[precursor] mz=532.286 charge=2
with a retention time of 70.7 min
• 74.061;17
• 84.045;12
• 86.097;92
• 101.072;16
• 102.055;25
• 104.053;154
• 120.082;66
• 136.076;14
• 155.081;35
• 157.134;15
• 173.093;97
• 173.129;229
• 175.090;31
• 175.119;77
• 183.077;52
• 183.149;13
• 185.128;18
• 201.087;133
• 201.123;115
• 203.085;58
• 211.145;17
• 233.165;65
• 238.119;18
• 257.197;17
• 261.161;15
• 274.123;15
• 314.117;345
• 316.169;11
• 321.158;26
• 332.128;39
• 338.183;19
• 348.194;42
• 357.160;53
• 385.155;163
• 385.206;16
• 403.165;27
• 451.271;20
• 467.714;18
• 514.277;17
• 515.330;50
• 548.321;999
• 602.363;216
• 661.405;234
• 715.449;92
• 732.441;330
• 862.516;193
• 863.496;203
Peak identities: [(175.119, "y1"), (338.183, "y2"), (451.271, "y3"), (548.321, "y4"), (661.405, "y5"), (732.441, "y6"), (201.087, "b2"), (332.128, "b3"), (403.165, "b4"), (321.158, "y2-NH3"), (183.077, "b2-H2O"), (314.117, "b3-H2O"), (385.155, "b4-H2O"), (102.055, "a1"), (173.093, "a2"), (157.134, "internal AL-CO"), (175.090, "internal AM-CO"), (183.149, "internal LP-CO"), (185.128, "internal AL"), (203.085, "internal AM"), (211.145, "internal LP"), (274.123, "internal AMA"), (316.169, "internal MAL"), (84.045, "E-H2O immonium"), (86.097, "L/I immonium"), (104.053, "M immonium"), (136.076, "Y immonium")]
Call: EAMALPLYR [99%]
PTMs: none
Chemical formula: C48H78N12O13S
Theoretical neutral mass: 1062.5532 Da
Explained intensity: 67%
Taxon: Homo sapiens
Precursor neutral mass: 1062.557 Da
Probable co-eluting peptide: TVFISGVIAR [z=2] - b2 201.123, b3 348.194, y5 515.330, y6 602.363, y7 715.449, y8 862.516

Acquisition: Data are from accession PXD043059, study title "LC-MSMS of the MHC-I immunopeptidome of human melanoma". The specimen is from Homo sapiens. Digestion: none; peptides measured without protease treatment. Instrument | orbitrap.